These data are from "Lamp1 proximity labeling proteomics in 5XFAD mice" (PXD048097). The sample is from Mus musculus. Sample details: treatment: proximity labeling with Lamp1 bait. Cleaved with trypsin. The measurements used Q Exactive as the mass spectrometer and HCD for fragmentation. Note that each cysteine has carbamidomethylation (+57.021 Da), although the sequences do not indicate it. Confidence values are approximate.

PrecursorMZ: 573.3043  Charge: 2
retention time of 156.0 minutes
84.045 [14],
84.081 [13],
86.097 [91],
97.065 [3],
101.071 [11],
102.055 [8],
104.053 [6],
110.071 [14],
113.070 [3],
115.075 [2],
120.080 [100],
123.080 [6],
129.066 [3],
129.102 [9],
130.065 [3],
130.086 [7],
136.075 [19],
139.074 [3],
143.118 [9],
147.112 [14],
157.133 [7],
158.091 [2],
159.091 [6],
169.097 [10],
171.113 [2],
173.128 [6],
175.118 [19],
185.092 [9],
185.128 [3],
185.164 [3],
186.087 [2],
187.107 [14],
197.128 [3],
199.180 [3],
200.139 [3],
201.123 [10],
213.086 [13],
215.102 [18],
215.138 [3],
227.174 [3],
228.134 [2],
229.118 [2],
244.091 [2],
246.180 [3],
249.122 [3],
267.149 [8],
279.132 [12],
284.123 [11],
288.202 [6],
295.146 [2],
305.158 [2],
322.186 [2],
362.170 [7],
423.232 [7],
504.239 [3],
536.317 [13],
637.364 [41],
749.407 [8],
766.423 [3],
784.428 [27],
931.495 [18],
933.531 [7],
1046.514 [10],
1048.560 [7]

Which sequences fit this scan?
VDFFTLTFR, probability 99%

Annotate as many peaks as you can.
imm. L/I (86.097) | imm. F (120.080) | y_1-17 (158.091) | y_1 (175.118) | a_2 (187.107) | internal TL-18 (197.128) | b_2 (215.102) | internal TL (215.138) | internal FT (249.122) | y_2-17 (305.158) | y_2 (322.186) | b_3 (362.170) | y_3 (423.232) | y_4 (536.317) | y_5 (637.364) | y_6-18 (766.423) | y_6 (784.428) | y_7 (931.495)

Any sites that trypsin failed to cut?
Zero missed sites.

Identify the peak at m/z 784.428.
The signal at m/z 784.428 is annotated y_6: the last 6 residues (FTLTFR), charge 1+.